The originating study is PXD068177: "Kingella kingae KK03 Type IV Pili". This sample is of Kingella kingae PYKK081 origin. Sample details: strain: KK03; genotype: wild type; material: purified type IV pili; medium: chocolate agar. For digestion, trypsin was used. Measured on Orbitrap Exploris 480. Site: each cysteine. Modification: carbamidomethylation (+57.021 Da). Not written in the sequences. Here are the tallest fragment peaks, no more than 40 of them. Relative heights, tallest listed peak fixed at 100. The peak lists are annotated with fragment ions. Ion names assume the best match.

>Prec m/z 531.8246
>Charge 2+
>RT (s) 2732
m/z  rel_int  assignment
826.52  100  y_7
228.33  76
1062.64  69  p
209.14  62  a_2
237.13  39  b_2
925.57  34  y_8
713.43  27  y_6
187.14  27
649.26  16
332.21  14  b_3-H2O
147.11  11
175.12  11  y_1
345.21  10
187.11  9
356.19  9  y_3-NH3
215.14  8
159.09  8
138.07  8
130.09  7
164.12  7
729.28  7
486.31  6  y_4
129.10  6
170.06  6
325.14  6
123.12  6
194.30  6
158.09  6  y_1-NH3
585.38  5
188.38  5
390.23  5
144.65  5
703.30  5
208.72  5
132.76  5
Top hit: HVIQVLPTR
Est. probability: 0.99
Not ruled out: none found
Molecular formula: C48H83N15O12; Calculated mass: 1061.6346 Da; Mass error: +0.1 ppm; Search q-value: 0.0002; Protein: Type IV pilus biogenesis and competence protein pilQ (pilQ, A0AAX2J4L8); Position in protein: 248-256; Order taken from the database: Q4-V5, L6-T8